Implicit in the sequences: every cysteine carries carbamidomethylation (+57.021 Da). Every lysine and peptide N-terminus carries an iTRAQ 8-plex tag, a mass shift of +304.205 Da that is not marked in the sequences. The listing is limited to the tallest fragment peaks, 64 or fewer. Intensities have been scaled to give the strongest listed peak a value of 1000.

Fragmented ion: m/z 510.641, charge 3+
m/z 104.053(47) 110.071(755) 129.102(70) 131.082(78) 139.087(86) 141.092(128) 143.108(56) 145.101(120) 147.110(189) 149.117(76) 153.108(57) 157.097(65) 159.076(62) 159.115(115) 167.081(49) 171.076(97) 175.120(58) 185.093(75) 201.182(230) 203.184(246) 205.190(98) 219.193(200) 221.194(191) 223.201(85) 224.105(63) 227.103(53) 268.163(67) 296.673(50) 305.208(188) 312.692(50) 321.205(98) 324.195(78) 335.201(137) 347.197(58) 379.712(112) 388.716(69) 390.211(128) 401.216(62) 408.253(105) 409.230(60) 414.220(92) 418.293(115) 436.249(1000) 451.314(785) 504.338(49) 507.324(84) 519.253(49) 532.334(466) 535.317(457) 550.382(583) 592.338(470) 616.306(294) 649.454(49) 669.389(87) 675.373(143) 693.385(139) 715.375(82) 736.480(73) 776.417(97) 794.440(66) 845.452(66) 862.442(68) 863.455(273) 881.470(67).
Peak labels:
- y1 +K, 451.31
- y2 +V, 550.38
- y3 +V, 649.45
- y4 +S, 736.48
- b1 +M, 436.25
- b2 +V, 535.32
- b3 +G, 592.34
- b4 +T, 693.39
- b5 +T, 794.44
- b6 +S, 881.47
- b4-H2O, 675.37
- b5-H2O, 776.42
- b6-H2O, 863.46
- a1, 408.25
- a2, 507.32
- internal VG-CO, 129.10
- internal GT-CO, 131.08
- internal VG, 157.10
- internal GT, 159.08
- immonium M, 104.05
- intact tag, 305.21
Proposed peptides:
1. MVGTTSVVK, 99%
Modifications: only the fixed ones | Elemental formula: C53[13C]14H120N16[15N]2O19S | Bonds covered: 8 of 8 | Neutral mass: 1528.901 Da | Order taken from the database: none

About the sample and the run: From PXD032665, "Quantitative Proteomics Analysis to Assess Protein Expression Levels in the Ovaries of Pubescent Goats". Sample species: Capra hircus. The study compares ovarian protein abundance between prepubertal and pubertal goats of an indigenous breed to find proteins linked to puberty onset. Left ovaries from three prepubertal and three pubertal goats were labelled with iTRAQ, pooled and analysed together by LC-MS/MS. Sample details: strain: Anhui white goat; material: ovary; itraq mix: prepubertal and pubertal ovaries. The enzyme used for digestion was trypsin. The mass spectrometer was Q Exactive HF.